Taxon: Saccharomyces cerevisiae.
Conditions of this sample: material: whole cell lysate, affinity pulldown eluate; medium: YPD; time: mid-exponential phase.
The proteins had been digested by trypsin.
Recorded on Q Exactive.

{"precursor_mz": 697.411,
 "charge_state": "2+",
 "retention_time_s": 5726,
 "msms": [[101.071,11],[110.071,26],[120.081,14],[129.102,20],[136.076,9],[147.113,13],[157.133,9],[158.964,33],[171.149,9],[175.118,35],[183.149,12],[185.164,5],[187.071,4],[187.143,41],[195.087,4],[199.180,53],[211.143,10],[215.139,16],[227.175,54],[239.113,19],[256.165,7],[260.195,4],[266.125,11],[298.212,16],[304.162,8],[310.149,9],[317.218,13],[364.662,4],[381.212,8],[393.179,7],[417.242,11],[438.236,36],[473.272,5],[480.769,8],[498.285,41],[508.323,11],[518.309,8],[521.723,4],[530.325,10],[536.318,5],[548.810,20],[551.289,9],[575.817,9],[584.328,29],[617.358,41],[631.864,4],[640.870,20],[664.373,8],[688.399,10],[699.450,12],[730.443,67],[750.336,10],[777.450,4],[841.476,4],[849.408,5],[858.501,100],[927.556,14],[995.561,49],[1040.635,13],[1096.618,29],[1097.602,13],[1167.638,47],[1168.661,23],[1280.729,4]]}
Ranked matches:
* ILATHQLSLIER, almost certain, 99%
Monoisotopic mass: 1392.8089 Da | From protein: Oligomycin resistance ATP-dependent permease YOR1 (YOR1, P53049) | Residues: 763-774 | Taxon: Saccharomyces cerevisiae | Residues the ladder does not order: none
Labelled peaks:
- imm. Q, 101.071
- imm. H, 110.071
- y(1), 175.118
- a(2), 199.180
- b(2), 227.175
- internal-TH, 239.113
- internal-HQ, 266.125
- b(3), 298.212
- y(2), 304.162
- internal-ATH, 310.149
- y(3), 417.242
- y(8)(2+), 498.285
- a(5), 508.323
- b(5)-H2O, 518.309
- y(4), 530.325
- b(5), 536.318
- y(9)(2+), 548.810
- y(10)-NH3(2+), 575.817
- y(10)(2+), 584.328
- y(5), 617.358
- y(11)-H2O(2+), 631.864
- y(11)(2+), 640.870
- b(6), 664.373
- p-H2O(2+), 688.399
- y(6), 730.443
- b(7), 777.450
- y(7)-NH3, 841.476
- y(7), 858.501
- y(8), 995.561
- y(9), 1096.618
- y(10), 1167.638
- y(11), 1280.729